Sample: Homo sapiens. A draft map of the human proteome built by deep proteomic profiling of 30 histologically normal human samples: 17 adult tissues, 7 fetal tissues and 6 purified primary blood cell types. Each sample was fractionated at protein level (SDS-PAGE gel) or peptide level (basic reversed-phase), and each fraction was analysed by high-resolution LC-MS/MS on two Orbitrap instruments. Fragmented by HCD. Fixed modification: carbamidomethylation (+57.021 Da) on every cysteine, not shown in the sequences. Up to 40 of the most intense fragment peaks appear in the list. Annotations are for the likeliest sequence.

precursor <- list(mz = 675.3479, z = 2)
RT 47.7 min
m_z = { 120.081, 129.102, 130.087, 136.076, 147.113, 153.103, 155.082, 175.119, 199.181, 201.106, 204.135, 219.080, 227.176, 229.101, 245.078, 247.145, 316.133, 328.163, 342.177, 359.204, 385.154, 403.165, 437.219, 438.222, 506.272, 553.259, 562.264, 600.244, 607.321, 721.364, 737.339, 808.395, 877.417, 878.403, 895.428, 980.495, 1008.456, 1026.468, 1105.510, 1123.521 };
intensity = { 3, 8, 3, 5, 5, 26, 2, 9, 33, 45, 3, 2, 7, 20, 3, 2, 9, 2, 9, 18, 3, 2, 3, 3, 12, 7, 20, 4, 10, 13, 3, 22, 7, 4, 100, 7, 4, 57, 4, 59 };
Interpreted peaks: 175.12 -> y1+, 359.20 -> y3+, 506.27 -> y4+, 607.32 -> y5+, 721.36 -> y6+, 808.40 -> y7+, 895.43 -> y8+, 1026.47 -> y9+, 1123.52 -> y10+, 562.26 -> y10++, 227.18 -> b2+, 342.18 -> y3-NH3+, 877.42 -> y8-H2O+, 878.40 -> y8-NH3+, 1008.46 -> y9-H2O+, 1105.51 -> y10-H2O+, 553.26 -> y10-H2O++, 199.18 -> a2+, 201.11 -> PM-CO internal, 219.08 -> MS internal, 229.10 -> PM internal, 316.13 -> PMS internal, 403.17 -> PMSS internal, 120.08 -> F immonium
Peptide: LLPMSSNTFPSR (99%)
Calculated mass: 1348.6809 Da
Mass error: +0.2 ppm
Bond coverage: 9 of 11
Protein match: Lymphocyte cytosolic protein 2 (LCP2, Q13094)
Species: Homo sapiens
Precursor neutral mass: 1348.681 Da
Order taken from the database: P10-S11